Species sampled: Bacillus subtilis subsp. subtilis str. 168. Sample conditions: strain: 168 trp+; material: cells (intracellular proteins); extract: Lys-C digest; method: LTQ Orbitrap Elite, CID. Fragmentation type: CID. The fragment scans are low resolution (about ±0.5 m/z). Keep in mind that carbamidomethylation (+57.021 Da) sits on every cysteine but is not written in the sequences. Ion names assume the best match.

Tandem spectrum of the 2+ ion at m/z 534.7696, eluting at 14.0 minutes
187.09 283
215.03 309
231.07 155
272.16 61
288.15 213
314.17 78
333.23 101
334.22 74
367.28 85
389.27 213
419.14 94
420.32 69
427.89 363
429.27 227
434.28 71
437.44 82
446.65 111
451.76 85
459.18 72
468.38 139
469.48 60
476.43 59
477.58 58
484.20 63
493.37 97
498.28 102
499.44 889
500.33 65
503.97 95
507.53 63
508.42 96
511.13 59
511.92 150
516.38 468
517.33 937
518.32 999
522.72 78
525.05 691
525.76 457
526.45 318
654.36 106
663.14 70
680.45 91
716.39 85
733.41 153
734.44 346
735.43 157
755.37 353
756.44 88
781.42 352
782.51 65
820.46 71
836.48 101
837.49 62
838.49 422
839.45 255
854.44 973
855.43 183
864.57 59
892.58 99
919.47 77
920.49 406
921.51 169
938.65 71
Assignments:
187.09	a(2)
215.03	b(2)
231.07	y(2)
288.15	y(3)
314.17	b(3)
389.27	y(4)
427.89	y(8)++
468.38	b(9)++
484.20	y(9)++
517.33	y(5)
525.76	precursor-H2O++
654.36	y(6)
680.45	b(6)
755.37	y(7)
756.44	y(7) isotope
781.42	b(7)
782.51	b(7) isotope
820.46	b(8)-H2O
838.49	b(8)
839.45	b(8) isotope
854.44	y(8)
855.43	y(8) isotope
Match: TLVTHQTGPD (99%)
PTMs: none
Molecular formula: C45H73N13O17
Mass error: -0.1 ppm
Matched intensity: 46%
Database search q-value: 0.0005
Precursor neutral mass: 1067.525 Da
Termini: one end was not made by the enzyme
Order taken from the database: none